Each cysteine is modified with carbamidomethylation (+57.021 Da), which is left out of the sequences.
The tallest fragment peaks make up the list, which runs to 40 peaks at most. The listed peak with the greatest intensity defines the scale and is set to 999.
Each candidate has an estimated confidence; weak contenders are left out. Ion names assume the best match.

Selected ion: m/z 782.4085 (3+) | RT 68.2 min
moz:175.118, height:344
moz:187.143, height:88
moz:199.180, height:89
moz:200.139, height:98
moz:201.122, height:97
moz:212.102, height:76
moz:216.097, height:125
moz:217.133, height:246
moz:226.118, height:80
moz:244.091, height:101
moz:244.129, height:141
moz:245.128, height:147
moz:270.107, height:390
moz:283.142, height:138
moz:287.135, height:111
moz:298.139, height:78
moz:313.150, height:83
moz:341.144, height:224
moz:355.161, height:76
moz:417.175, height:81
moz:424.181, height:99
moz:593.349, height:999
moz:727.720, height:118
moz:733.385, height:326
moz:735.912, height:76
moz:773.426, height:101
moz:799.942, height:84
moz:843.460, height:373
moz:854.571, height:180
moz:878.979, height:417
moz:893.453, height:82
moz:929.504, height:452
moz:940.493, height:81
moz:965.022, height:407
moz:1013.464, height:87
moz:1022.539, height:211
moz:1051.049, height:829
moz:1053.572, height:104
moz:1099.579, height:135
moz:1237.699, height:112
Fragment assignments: 175.118: y1; 201.122: int. VT; 216.097: int. SQ; 217.133: a2; 226.118: int. ATA-H2O; 244.091: int. GDA; 244.129: int. ATA; 245.128: b2; 270.107: int. PGD; 287.135: int. ASQ; 341.144: int. PGDA; 417.175: b4; 593.349: y10^2; 733.385: y21^3; 735.912: y13^2; 799.942: y14^2; 843.460: y15^2; 878.979: y16^2; 929.504: y17^2; 965.022: y18^2; 1022.539: y19^2; 1051.049: y20^2; 1099.579: y21^2
Peptide: FPGDATASQVADLREEVTAIVR - firm, 99%
PTMs: none; Elemental formula: C101H165N29O35; Theoretical neutral mass: 2344.2023 Da; Precursor mass error: +0.6 ppm; Explained intensity: 79%; Backbone bonds with an ion: 11 of 21; From protein: Uncharacterized protein (PHATRDRAFT_4014, B7GB46); Protein's organism: Phaeodactylum tricornutum; Neutral mass: 2344.204 Da; Residues the ladder does not order: V10-D12, L13-V21

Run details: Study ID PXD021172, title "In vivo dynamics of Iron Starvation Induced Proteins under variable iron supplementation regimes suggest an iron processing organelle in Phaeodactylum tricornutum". Organism(s): Phaeodactylum tricornutum. The sample: material: cells. The peptides come from proteins digested with trypsin. MS instrument: Q Exactive Plus.